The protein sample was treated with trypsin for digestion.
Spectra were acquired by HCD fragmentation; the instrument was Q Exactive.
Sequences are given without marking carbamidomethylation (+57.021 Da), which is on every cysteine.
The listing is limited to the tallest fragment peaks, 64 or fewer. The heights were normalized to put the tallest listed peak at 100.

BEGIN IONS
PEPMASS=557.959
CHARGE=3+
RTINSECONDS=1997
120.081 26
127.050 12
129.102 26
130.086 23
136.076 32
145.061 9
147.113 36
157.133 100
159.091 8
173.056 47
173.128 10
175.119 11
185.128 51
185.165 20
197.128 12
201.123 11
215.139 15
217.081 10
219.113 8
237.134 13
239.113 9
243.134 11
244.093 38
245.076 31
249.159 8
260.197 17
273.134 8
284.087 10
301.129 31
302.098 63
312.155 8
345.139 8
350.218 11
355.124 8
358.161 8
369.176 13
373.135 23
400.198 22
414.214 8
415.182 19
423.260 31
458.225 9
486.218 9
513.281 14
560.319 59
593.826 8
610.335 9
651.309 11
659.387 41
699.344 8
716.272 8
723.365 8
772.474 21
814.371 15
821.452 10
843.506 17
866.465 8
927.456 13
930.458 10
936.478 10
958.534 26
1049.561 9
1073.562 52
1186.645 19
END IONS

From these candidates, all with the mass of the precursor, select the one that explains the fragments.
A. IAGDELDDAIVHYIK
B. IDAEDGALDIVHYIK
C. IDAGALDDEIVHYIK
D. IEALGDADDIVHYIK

Best fit: A

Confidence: almost certain, 99%
Annotation: 129.102 y1-18, 130.086 y1-17, 136.076 Imm-Y, 145.061 internal GD-28, 147.113 y1, 157.133 a2, 173.056 internal GD, 185.128 b2, 215.139 internal EL-28, 217.081 internal DE-28, 237.134 internal VH, 243.134 internal EL, 244.093 internal AGD, 245.076 internal DE, 260.197 y2, 273.134 internal HY-28, 284.087 internal GDE-18, 301.129 internal HY, 302.098 internal GDE, 350.218 internal IVH, 358.161 internal DEL, 373.135 internal AGDE, 400.198 internal VHY, 414.214 internal HYI, 415.182 internal GDEL, 423.260 y3, 458.225 a5, 486.218 b5, 513.281 internal IVHY, 560.319 y4, 593.826 y10^2, 659.387 y5, 772.474 y6, 843.506 y7, 958.534 y8, 1073.562 y9, 1186.645 y10